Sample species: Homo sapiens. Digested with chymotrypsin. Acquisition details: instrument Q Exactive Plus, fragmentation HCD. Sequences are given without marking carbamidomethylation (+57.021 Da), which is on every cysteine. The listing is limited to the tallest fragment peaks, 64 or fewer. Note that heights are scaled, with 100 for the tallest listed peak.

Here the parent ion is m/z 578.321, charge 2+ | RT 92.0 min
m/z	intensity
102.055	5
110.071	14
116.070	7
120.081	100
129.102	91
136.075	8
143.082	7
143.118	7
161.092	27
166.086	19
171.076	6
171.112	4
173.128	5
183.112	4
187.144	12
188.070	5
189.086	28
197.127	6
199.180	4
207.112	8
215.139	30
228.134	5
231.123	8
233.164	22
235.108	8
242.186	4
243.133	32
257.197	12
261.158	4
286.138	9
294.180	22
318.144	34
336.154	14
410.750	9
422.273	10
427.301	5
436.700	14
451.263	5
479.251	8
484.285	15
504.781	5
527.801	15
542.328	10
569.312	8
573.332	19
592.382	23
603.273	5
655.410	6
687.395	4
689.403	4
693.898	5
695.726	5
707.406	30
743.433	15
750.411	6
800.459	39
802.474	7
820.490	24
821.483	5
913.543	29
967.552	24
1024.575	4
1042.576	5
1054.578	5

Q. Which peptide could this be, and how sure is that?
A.
  TSFLDGLKKF: firm

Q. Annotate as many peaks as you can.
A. 120.081 (immonium F), 143.118 (internal GL-28), 161.092 (a2), 166.086 (y1), 171.076 (b2-18), 171.112 (internal GL), 189.086 (b2), 207.112 (internal SF-28), 233.164 (internal FL-28), 235.108 (internal SF), 242.186 (internal LK), 257.197 (internal KK), 261.158 (internal FL), 286.138 (internal LDG), 294.180 (y2), 318.144 (b3-18), 336.154 (b3), 410.750 (y7^2+), 422.273 (y3), 427.301 (internal GLKK), 484.285 (y8^2+), 527.801 (y9^2+), 569.312 (precursor-18^2+), 592.382 (y5), 603.273 (b6-18), 689.403 (y6-18), 707.406 (y6), 802.474 (y7-18), 820.490 (y7), 967.552 (y8), 1054.578 (y9)
Probable co-eluting peptide: LELGGLGERVL (2+), giving 243.133 (b2), 573.332 (y5), 800.459 (y8), 913.543 (y9), 1024.575 (b10)